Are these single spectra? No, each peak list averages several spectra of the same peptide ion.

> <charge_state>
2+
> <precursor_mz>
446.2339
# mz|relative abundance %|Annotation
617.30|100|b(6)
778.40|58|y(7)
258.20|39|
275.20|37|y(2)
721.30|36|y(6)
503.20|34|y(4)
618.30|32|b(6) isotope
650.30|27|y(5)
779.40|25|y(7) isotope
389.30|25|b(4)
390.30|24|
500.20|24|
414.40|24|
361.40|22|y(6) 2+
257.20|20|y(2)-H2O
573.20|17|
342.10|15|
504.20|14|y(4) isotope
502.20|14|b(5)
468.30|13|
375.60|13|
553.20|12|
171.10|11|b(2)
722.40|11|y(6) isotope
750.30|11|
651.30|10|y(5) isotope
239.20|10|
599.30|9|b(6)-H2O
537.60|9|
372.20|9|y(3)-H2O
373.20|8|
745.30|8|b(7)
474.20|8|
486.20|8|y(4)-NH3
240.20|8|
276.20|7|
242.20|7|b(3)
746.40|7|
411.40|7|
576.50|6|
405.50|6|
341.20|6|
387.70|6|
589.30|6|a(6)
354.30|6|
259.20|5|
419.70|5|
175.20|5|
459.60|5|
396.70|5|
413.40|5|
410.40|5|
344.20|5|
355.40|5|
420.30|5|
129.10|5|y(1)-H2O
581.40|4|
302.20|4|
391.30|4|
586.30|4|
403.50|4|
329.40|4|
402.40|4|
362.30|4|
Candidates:
#1 LGAM[Oxidation]LDQK, 99%
Elemental formula: C37H66N10O13S; Calculated monoisotopic mass: 890.4532 Da; Backbone bonds with an ion: 7 of 7; Protein match: Glucose-6-phosphate 1-dehydrogenase (zwf, P0AC53); Location: 102-109; Species: Escherichia coli; Order taken from the database: none

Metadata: The sample under study is from Escherichia coli. Spectra were acquired by CID fragmentation. The fragment scans are low resolution (about ±0.5 m/z).